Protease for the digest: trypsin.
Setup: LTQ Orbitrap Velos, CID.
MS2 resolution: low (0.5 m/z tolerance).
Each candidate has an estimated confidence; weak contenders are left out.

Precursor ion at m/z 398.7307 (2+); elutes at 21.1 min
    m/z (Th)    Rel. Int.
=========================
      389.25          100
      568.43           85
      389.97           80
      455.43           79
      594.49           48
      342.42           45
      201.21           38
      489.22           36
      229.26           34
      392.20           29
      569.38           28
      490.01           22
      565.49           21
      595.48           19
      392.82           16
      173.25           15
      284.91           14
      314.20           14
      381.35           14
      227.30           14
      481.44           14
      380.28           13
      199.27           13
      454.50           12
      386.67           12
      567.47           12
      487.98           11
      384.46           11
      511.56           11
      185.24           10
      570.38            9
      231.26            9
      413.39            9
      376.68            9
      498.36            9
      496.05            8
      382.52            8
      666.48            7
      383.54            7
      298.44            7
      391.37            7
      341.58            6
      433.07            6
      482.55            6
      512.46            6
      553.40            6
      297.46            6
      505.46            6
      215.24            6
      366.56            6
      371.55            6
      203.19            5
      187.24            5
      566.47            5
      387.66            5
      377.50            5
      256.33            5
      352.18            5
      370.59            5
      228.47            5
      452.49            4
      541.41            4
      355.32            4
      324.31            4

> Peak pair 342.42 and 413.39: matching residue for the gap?
The spacing of 70.97 matches alanine (A), whose residue mass is 71.04.

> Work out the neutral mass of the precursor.
795.447 Da, the result of (m/z minus 1.00728) times 2.

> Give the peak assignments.
- y1, 185.24
- y2, 256.33
- y3, 384.46
- y4, 455.43
- y5, 568.43
- y5++, 284.91
- b2, 229.26
- b3, 342.42
- b4, 413.39
- b5, 541.41
- b3-H2O, 324.31
- b6-H2O, 594.49
- a2, 201.21
- a3, 314.20
- prec-H2O++, 389.97
- y5 isotope, 569.38
- b6-H2O isotope, 595.48

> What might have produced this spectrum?
DLIAQAR(+10.01) [0.95]

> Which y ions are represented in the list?
y1, y2, y3, y4 and y5.

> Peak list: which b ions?
b2, b3, b4 and b5.

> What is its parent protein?
ATP-dependent RNA helicase DDX50 (DDX50, Q9BQ39), residues 176 to 182 (not unique: other genes encoding it, 3).

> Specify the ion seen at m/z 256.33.
That peak, m/z 256.33, is y2: the last 2 residues (AR), charge 1+.